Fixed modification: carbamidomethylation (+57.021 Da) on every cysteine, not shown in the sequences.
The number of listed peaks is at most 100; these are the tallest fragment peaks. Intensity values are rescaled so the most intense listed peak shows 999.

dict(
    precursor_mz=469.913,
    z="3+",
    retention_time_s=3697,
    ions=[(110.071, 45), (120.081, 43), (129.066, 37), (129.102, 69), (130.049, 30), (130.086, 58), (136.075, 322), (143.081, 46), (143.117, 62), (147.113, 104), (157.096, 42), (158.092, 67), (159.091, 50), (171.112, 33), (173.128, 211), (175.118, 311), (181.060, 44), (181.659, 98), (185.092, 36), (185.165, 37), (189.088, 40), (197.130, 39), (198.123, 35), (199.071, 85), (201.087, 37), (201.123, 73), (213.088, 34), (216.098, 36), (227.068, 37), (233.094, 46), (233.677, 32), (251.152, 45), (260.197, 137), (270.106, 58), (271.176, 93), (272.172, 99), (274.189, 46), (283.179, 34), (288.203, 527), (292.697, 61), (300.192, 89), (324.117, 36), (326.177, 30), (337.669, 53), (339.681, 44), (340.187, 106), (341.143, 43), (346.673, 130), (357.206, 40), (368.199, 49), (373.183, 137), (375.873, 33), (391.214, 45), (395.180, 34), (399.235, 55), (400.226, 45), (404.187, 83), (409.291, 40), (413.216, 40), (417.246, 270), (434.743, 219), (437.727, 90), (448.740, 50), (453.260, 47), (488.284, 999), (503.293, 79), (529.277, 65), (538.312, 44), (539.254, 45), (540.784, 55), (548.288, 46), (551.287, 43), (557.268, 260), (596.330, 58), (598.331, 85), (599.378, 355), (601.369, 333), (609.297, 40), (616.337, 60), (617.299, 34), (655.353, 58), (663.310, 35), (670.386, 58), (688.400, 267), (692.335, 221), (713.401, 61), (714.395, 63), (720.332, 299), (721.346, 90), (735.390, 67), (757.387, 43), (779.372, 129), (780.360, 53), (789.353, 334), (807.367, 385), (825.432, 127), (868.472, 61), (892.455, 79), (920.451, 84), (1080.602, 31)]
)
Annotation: 175.118: y1 +R, 288.203: y2 +I, 417.246: y3 +E, 488.284: y4 +A, 601.369: y5 +L, 688.400: y6 +S, 596.330: y10^2+, 373.183: b3 +SER, 557.268: b5 +PS, 720.332: b6 +Y, 807.367: b7 +S, 404.187: b7^2+, 920.451: b8 +L, 158.092: y1-NH3, 271.176: y2-NH3, 399.235: y3-H2O, 670.386: y6-H2O, 199.071: b2-H2O, 539.254: b5-H2O, 789.353: b7-H2O, 395.180: b7-H2O^2+, 189.088: a2, 529.277: a5, 692.335: a6, 779.372: a7, 892.455: a8, 157.096: int(PS-CO), 173.128: int(SL-CO), 185.092: int(PS), 201.087: int(AE), 201.123: int(SL), 136.075: imm. Y
Candidate: SERPSYSLAEIR
Est. probability: 99%
Mods: none | Intensity explained: 59% | From protein: Glutamine-dependent NAD(+) synthetase (nadE, P9WJJ3) | Position in protein: 607-618 | Order taken from the database: S1-E2, P4-S5

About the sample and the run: The sample originates from Mycobacterium tuberculosis H37Rv. Cleavage enzyme: trypsin. The instrument was Orbitrap Eclipse.